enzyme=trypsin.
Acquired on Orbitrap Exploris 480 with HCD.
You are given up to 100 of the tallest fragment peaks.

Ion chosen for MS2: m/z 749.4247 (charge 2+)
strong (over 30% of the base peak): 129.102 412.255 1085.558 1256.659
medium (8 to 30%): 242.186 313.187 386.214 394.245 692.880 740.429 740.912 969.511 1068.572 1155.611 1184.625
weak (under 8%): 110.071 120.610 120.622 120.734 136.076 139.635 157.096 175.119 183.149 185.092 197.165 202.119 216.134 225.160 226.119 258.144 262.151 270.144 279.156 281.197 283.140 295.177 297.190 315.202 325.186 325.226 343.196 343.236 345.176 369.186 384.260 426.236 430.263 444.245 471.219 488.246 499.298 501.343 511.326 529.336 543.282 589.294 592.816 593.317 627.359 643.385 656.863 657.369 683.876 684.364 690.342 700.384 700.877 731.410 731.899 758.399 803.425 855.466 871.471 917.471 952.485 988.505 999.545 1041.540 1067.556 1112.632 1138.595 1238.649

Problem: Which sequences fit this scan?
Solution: LKTSVNDLQLPNR (confidence 0.99)

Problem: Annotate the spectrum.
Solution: 175.119 y1, 225.160 b2-NH3, 242.186 b2, 313.187 b6-H2O++, 325.186 internal LPN, 325.226 b3-H2O, 343.236 b3, 369.186 y3-NH3, 386.214 y3, 412.255 b4-H2O, 430.263 b4, 471.219 internal NDLQ, 499.298 y4, 511.326 b5-H2O, 529.336 b5, 627.359 y5, 643.385 b6, 683.876 y12-H2O++, 684.364 y12-NH3++, 692.880 y12++, 740.912 precursor-NH3++, 758.399 b7, 855.466 y7, 952.485 y8-NH3, 969.511 y8, 999.545 b9, 1068.572 y9, 1112.632 b10, 1138.595 y10-NH3, 1155.611 y10, 1238.649 y11-H2O, 1256.659 y11

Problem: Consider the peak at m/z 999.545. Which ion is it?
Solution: m/z 999.545 represents b9, namely the first 9 residues (LKTSVNDLQ), charge 1+.

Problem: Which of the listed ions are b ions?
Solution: b2, b3, b4, b5, b6, b7, b9 and b10.

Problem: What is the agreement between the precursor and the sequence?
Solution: Theoretical m/z = 749.4228, thus error = +2.5 ppm.